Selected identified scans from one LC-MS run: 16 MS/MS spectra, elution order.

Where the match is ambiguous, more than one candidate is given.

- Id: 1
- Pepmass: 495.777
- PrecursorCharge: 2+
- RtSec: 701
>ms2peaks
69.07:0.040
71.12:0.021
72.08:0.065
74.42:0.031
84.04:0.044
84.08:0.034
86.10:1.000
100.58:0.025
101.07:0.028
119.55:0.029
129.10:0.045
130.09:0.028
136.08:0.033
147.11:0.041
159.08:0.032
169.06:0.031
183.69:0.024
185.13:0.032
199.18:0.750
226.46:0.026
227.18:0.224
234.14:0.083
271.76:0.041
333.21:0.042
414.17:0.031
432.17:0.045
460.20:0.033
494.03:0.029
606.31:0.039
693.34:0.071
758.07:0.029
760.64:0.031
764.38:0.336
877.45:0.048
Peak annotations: 147.11 = y1 +K, 234.14 = y2 +S, 333.21 = y3 +V, 606.31 = y6 +ASD, 693.34 = y7 +S, 764.38 = y8 +A, 877.45 = y9 +I, 227.18 = b2 +II, 129.10 = y1-H2O, 130.09 = y1-NH3, 199.18 = a2, 159.08 = internal AS, 185.13 = internal IA, 72.08 = imm(V), 84.08 = imm(K-NH3), 86.10 = imm(L/I)
Proposed peptides:
1. IIASASDVSK: 0.99
Neutral mass: 989.539 Da

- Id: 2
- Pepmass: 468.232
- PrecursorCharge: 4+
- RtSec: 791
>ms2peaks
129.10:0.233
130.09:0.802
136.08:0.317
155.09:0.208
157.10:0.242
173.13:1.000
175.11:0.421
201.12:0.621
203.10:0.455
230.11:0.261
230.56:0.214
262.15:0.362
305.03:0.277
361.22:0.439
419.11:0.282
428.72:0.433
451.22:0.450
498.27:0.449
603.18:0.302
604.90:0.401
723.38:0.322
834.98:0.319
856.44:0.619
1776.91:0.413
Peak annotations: 262.15 = y2 +SR, 361.22 = y3 +V, 498.27 = y4 +H, 856.44 = y8, 428.72 = y8++, 203.10 = b2 +TT, 175.11 = a2
Proposed peptides:
1. TTVTQMHQSPGFGHVSR: 0.90
Neutral mass: 1868.899 Da

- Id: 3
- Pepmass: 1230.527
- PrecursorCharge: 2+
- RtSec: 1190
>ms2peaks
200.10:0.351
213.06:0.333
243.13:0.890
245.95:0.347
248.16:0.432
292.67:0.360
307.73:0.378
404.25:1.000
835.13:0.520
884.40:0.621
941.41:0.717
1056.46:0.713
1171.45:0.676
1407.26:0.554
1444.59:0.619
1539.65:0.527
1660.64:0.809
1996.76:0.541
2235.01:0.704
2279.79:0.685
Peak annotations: 248.16 = y2 +TK, 404.25 = y4 +GV, 884.40 = y8, 941.41 = y9 +G, 1056.46 = y10 +D, 1444.59 = y13 +SWD, 243.13 = b2 +LE, 200.10 = internal AQ
Proposed peptides:
1. LEAQGNSTGGTSWDDGSDYDGVTK: 0.90
Neutral mass: 2459.039 Da

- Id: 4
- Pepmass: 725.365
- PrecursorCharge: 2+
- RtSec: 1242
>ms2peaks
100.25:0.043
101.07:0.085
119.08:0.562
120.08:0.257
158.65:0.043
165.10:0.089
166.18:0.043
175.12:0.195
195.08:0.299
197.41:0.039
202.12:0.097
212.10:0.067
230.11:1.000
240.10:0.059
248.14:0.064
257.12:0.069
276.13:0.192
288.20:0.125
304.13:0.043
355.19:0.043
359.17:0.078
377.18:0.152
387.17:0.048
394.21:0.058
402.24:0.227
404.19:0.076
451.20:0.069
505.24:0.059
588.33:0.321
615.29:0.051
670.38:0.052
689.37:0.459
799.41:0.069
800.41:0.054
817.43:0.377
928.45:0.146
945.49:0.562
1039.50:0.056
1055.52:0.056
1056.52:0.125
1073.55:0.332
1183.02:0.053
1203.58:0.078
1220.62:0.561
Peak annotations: 175.12 = y1 +R, 288.20 = y2 +L, 402.24 = y3 +N, 588.33 = y4 +W, 689.37 = y5 +T, 817.43 = y6 +Q, 945.49 = y7 +Q, 1073.55 = y8 +Q, 1220.62 = y9 +F, 230.11 = b2 +TQ, 377.18 = b3 +F, 505.24 = b4 +Q, 799.41 = y6-H2O, 800.41 = y6-NH3, 928.45 = y7-NH3, 1056.52 = y8-NH3, 1203.58 = y9-NH3, 212.10 = b2-H2O, 359.17 = b3-H2O, 615.29 = b5-H2O, 202.12 = a2, 248.14 = internal QF-CO, 257.12 = internal QQ, 276.13 = internal QF, 404.19 = internal QFQ, 101.07 = imm(Q), 120.08 = imm(F)
Proposed peptides:
1. TQFQQQTWNLR: 0.99
Neutral mass: 1448.715 Da

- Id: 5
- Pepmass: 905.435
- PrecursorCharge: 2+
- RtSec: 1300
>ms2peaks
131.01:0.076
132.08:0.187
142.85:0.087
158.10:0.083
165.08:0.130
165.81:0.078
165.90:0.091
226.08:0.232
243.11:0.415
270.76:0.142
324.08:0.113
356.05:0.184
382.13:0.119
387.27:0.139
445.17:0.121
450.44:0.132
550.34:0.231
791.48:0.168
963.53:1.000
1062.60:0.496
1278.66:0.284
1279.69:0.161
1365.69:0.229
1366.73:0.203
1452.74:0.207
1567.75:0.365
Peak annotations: 387.27 = y3 +IVR, 550.34 = y4 +Y, 791.48 = y6 +QI, 963.53 = y8 +GD, 1062.60 = y9 +V, 1278.66 = y11 +SE, 1365.69 = y12 +S, 1452.74 = y13 +S, 1567.75 = y14 +D, 243.11 = b2 +NQ, 445.17 = b4 +DS, 226.08 = b2-NH3
Proposed peptides:
1. NQDSSSEVGDQIYIVR: 0.99
Neutral mass: 1808.855 Da

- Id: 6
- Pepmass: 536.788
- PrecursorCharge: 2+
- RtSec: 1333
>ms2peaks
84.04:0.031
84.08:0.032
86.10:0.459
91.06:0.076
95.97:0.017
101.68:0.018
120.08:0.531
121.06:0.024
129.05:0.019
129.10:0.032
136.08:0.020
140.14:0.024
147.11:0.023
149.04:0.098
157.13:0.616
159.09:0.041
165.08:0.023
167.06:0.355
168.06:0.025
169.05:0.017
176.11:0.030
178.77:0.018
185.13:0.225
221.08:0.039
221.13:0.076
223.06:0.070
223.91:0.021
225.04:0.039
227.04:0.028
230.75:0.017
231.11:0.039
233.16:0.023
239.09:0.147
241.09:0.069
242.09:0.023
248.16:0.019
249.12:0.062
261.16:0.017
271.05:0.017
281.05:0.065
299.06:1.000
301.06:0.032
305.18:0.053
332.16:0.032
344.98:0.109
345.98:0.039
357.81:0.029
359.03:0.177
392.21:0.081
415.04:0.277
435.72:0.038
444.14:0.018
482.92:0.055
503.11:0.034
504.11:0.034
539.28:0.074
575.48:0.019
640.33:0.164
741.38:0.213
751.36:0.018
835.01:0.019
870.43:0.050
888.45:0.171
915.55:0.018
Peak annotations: 147.11 = y1 +K, 248.16 = y2 +T, 305.18 = y3 +G, 392.21 = y4 +S, 539.28 = y5 +F, 640.33 = y6 +T, 741.38 = y7 +T, 888.45 = y8 +F, 185.13 = b2 +AL, 129.10 = y1-H2O, 870.43 = y8-H2O, 435.72 = y8-H2O++, 157.13 = a2, 221.13 = internal FT-CO, 231.11 = internal FT-H2O, 233.16 = internal LF-CO, 249.12 = internal FT, 261.16 = internal LF, 84.08 = imm(K-NH3), 86.10 = imm(L/I), 120.08 = imm(F)
Proposed peptides:
1. ALFTTFSGTK: 0.99
Neutral mass: 1071.561 Da

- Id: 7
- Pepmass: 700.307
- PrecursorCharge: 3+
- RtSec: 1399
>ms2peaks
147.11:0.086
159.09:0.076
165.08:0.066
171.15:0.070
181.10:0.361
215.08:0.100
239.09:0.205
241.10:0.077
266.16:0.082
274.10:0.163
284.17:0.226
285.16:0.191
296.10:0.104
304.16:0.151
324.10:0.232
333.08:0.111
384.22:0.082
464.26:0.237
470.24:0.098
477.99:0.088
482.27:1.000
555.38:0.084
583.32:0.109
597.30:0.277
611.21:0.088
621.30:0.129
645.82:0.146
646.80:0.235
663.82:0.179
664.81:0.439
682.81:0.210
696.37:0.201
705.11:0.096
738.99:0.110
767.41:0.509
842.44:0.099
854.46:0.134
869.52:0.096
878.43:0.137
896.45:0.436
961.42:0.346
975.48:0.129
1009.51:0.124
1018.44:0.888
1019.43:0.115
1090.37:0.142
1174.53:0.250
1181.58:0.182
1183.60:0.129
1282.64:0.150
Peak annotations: 147.11 = y1 +K, 284.17 = y2 +H, 482.27 = y4 +PT, 597.30 = y5 +D, 696.37 = y6 +V, 767.41 = y7 +A, 896.45 = y8 +E, 1009.51 = y9 +I, 1181.58 = y11 +GD, 1282.64 = y12 +T, 324.10 = b2 +YC(+57.02), 1090.37 = b10, 464.26 = y4-H2O, 878.43 = y8-H2O, 296.10 = a2, 274.10 = internal TGD, 333.08 = internal C(+57.02)DG
Proposed peptides:
1. YC(+57.02)DGSSFTGDIEAVDPTHK: 0.99
Neutral mass: 2097.899 Da

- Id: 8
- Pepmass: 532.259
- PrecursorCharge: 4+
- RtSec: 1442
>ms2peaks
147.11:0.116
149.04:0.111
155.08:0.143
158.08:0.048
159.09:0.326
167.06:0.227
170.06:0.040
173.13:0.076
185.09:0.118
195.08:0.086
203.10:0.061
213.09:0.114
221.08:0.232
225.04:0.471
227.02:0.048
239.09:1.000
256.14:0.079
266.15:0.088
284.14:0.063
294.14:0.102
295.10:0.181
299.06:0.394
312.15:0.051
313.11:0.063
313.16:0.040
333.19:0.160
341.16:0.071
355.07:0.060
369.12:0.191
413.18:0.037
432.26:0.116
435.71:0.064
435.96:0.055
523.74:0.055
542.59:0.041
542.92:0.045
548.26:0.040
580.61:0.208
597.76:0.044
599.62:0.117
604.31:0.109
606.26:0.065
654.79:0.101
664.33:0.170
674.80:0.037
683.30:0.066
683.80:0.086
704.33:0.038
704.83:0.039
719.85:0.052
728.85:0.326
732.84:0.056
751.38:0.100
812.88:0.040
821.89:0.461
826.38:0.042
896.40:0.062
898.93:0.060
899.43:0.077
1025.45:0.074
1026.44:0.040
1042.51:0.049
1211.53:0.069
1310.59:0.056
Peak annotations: 147.11 = y1 +K, 333.19 = y2 +W, 432.26 = y3 +V, 604.31 = y5 +GD, 751.38 = y6 +F, 1042.51 = y9 +PGH, 664.33 = y11++ +ER, 728.85 = y12++ +E, 821.89 = y13++ +W, 548.26 = y13+++, 580.61 = y14+++ +P, 898.93 = y15++ +G, 599.62 = y15+++, 294.14 = y5-NH3++, 435.71 = y7-H2O++, 719.85 = y12-H2O++, 812.88 = y13-H2O++, 213.09 = b2-H2O, 312.15 = b3-H2O, 203.10 = a2, 341.16 = internal GPW, 413.18 = internal PWE, 159.09 = imm(W), 899.43 = y15++ isotope
Proposed peptides:
1. ETVGPWEERPGHFGDVWK: 0.99
Neutral mass: 2125.007 Da

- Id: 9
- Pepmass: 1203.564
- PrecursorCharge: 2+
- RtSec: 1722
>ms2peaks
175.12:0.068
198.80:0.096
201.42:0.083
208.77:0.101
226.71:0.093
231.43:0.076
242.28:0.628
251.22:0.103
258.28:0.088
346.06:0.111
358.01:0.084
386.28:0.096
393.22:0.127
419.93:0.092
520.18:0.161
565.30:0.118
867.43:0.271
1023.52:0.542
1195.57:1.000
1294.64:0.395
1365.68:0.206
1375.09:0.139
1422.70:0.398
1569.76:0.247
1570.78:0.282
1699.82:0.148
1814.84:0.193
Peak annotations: 175.12 = y1 +R, 393.22 = y3 +AF, 565.30 = y5 +TA, 867.43 = y8 +TSN, 1023.52 = y10 +GV, 1195.57 = y12 +GD, 1294.64 = y13 +V, 1365.68 = y14 +A, 1422.70 = y15 +G, 1569.76 = y16 +F, 1570.78 = y16 isotope
Proposed peptides:
1. AYSASLDEFGAVGDGVTSNTAAFR: 0.90
Neutral mass: 2405.113 Da

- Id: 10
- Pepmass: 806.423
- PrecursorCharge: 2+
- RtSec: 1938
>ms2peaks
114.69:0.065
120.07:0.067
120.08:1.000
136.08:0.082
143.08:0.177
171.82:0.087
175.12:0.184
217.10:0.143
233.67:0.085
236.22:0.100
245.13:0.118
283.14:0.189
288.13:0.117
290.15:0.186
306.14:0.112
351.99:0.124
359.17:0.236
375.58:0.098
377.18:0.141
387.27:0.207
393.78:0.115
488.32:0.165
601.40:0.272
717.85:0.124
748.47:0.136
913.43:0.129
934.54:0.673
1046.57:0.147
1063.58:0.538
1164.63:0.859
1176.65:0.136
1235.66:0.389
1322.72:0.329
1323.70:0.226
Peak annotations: 175.12 = y1 +R, 387.27 = y3 +LV, 488.32 = y4 +T, 601.40 = y5 +L, 748.47 = y6 +F, 934.54 = y8 +EG, 1063.58 = y9 +E, 1164.63 = y10 +T, 1235.66 = y11 +A, 143.08 = b2 +AA, 290.15 = b3 +F, 377.18 = b4 +S, 359.17 = b4-H2O, 288.13 = internal AFS-H2O, 306.14 = internal AFS, 120.08 = imm(F)
Proposed peptides:
1. AAFSATEEGFLTLVR: 0.99
Neutral mass: 1610.831 Da

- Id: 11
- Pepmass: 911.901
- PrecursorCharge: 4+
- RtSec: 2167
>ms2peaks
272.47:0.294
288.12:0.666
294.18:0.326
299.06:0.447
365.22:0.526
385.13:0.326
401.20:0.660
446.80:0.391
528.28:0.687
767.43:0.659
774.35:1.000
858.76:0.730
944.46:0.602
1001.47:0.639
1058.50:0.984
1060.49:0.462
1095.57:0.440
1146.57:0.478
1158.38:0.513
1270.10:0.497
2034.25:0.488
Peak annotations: 294.18 = y2 +FK, 365.22 = y3 +A, 528.28 = y4 +Y, 774.35 = y6 +MD, 944.46 = y8 +GL, 1001.47 = y9 +G, 1058.50 = y10 +G, 288.12 = b3 +TGE, 401.20 = b4 +L
Proposed peptides:
1. TGELISLSEQELVDC(+57.02)DTSYNDGC(+57.02)GGGLMDYAFK: 0.90
Neutral mass: 3643.575 Da

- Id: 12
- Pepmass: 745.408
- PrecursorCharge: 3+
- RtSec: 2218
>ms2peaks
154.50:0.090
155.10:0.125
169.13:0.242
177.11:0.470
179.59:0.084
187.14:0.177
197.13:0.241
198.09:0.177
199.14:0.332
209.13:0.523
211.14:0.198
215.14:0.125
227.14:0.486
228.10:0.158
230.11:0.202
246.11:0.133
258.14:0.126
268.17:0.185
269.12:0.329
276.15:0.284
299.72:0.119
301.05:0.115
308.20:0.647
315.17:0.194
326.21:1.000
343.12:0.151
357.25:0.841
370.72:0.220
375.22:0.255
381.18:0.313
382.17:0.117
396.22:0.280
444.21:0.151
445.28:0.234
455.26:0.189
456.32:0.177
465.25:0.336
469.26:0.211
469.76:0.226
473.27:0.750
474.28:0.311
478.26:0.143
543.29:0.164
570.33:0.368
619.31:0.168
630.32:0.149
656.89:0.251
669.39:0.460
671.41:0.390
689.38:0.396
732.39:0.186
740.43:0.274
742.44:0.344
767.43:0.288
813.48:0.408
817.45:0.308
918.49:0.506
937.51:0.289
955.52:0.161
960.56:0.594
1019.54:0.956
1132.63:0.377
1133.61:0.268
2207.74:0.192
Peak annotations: 357.25 = y3 +PLK, 456.32 = y4 +V, 671.41 = y6 +SQ, 742.44 = y7 +A, 813.48 = y8 +A, 960.56 = y9 +F, 246.11 = b3 +TSG, 619.31 = b6 +YPI, 732.39 = b7 +L, 228.10 = b3-H2O
Proposed peptides:
1. TSGYPILTLNDVFAASQVPLK: 0.90
Neutral mass: 2233.202 Da

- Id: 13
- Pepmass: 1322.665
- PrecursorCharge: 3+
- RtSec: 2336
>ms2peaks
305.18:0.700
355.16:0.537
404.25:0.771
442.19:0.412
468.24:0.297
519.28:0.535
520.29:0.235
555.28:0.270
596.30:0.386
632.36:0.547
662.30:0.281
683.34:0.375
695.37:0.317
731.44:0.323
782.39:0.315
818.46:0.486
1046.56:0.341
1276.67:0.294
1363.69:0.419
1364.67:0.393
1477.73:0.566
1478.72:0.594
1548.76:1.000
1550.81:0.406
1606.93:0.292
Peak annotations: 305.18 = y3 +GTK, 404.25 = y4 +V, 519.28 = y5 +D, 632.36 = y6 +L, 731.44 = y7 +V, 818.46 = y8 +S, 1046.56 = y10 +DL, 1276.67 = y12 +ET, 1363.69 = y13 +S, 1477.73 = y14 +N, 1548.76 = y15 +A, 662.30 = b7, 355.16 = internal PEQ, 442.19 = internal SPEQ, 468.24 = internal PEQI, 596.30 = internal PEQIQ, 695.37 = internal PEQIQV
Proposed peptides:
1. TSDTLGSIADSVYGGLVSPEQIQVANSETDLSVLDVGTK: 0.90
Neutral mass: 3964.973 Da

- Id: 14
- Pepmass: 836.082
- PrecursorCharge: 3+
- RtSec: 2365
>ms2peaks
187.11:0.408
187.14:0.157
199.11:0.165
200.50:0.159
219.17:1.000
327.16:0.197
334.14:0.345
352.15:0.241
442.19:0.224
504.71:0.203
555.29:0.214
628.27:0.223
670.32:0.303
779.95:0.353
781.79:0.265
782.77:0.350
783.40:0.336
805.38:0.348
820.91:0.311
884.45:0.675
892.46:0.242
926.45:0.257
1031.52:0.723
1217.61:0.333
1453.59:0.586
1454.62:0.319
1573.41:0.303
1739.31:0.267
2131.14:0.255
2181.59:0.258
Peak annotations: 555.29 = y4, 670.32 = y5 +D, 783.40 = y6 +I, 884.45 = y7 +T, 1031.52 = y8 +F, 1217.61 = y9 +W, 352.15 = b3 +TSY, 334.14 = b3-H2O, 327.16 = internal PTQ, 442.19 = internal PTQD, 628.27 = internal PTQDW
Proposed peptides:
1. TSYLLNGVPTQDWFTIDFNFK: 0.90
Neutral mass: 2505.224 Da

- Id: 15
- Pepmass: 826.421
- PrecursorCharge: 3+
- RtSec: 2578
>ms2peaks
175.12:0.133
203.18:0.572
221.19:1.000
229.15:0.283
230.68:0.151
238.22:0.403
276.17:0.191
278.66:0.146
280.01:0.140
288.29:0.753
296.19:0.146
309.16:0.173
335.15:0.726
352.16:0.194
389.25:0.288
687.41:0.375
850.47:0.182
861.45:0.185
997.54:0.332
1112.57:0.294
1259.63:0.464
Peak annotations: 175.12 = y1 +R, 276.17 = y2 +T, 389.25 = y3 +L, 687.41 = y6 +NAI, 850.47 = y7 +Y, 997.54 = y8 +F, 1112.57 = y9 +D, 1259.63 = y10 +F
Proposed peptides:
1. TAPASAPFQFTVFDFYNAILTR: 0.90
Neutral mass: 2476.241 Da

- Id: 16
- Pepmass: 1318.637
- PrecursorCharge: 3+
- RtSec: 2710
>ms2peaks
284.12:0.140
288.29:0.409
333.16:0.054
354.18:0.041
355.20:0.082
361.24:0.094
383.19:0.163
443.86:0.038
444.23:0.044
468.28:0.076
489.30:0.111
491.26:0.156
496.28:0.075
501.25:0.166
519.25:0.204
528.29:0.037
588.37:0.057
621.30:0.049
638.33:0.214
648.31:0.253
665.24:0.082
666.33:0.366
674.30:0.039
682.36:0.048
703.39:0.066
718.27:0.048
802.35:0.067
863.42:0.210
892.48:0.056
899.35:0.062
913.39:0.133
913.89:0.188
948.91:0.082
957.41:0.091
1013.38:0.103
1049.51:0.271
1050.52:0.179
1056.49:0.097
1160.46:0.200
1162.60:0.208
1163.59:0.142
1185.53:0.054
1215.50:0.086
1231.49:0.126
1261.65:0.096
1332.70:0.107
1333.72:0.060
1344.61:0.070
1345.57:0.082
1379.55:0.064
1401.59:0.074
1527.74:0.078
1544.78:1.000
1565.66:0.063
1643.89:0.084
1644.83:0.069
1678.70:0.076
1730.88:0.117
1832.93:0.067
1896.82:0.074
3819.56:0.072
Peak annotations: 361.24 = y3 +LTK, 489.30 = y4 +Q, 588.37 = y5 +V, 703.39 = y6 +D, 863.42 = y7 +C(+57.02), 1049.51 = y8 +W, 1162.60 = y9 +L, 1261.65 = y10 +V, 1332.70 = y11 +A, 1544.78 = y13 +PD, 1730.88 = y15 +SV, 519.25 = b6, 666.33 = b7 +F, 1401.59 = b14, 1678.70 = b16 +YN, 1896.82 = b18 +FA, 1527.74 = y13-NH3, 501.25 = b6-H2O, 648.31 = b7-H2O, 491.26 = a6, 638.33 = a7, 284.12 = internal PDA, 333.16 = internal NFA, 383.19 = internal VPDA, 496.28 = internal PDAVL, 665.24 = internal PDSSYD, 682.36 = internal PDAVLW
Proposed peptides:
1. GGFSGLFPDSSYDAYNFAILTSVPDAVLWC(+57.02)DVQLTK: 0.90
Neutral mass: 3952.889 Da

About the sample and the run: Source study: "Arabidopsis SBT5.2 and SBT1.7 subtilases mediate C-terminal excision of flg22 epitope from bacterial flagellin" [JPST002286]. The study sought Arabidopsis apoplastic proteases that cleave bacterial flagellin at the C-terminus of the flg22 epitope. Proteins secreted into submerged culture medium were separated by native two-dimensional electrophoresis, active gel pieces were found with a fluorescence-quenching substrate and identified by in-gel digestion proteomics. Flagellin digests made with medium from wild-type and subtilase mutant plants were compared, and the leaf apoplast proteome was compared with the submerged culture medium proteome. Sample conditions: organism: Arabidopsis thaliana; strain: Columbia; material: native 2D gel piece of submerged culture medium; genotype: wild type; medium: B5 liquid medium with 1% sucrose; extract: in-gel Lys-C/trypsin digest. The peptides come from proteins digested with trypsin. Spectra from Q Exactive, fragmentation method HCD.